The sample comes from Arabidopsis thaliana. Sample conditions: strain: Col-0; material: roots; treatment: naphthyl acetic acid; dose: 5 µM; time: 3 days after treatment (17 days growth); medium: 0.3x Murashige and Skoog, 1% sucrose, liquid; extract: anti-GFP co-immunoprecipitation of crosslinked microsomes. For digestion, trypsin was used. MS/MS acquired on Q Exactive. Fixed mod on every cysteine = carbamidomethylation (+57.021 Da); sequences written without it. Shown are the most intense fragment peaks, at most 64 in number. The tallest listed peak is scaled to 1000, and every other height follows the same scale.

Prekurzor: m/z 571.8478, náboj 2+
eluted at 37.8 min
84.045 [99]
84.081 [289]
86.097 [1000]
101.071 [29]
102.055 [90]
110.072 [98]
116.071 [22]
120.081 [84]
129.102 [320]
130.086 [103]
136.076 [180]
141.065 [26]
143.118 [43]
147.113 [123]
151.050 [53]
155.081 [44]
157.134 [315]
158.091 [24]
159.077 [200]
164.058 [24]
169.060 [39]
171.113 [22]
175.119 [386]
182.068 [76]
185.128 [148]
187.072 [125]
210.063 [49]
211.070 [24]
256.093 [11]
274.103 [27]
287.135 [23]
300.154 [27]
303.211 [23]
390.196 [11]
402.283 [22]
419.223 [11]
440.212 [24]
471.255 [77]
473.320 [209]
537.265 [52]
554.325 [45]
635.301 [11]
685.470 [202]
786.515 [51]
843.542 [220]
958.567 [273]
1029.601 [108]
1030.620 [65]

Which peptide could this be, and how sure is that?
LADGTLVAVKR (0.99)

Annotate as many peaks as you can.
  86.097 immonium L/I
  175.119 y1
  157.134 a2
  84.081 immonium K-NH3
  958.567 y9
  843.542 y8
  473.320 y4
  685.470 y6
  159.077 int(GT)
  185.128 b2
  187.072 int(AD)
  1029.601 y10
  786.515 y7
  143.118 int(VA-CO)
  274.103 int(DGT)
  300.154 b3
  141.065 int(GT-H2O)
  158.091 y1-NH3
  440.212 b5-H2O
  303.211 y2
  402.283 y3
  171.113 int(VA)
  256.093 int(DGT-H2O)

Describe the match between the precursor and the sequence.
Calculated m/z 571.8482 implies an error of -0.8 ppm.

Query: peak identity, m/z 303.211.
The signal at m/z 303.211 corresponds to y2, namely the last 2 residues (KR), charge 1+.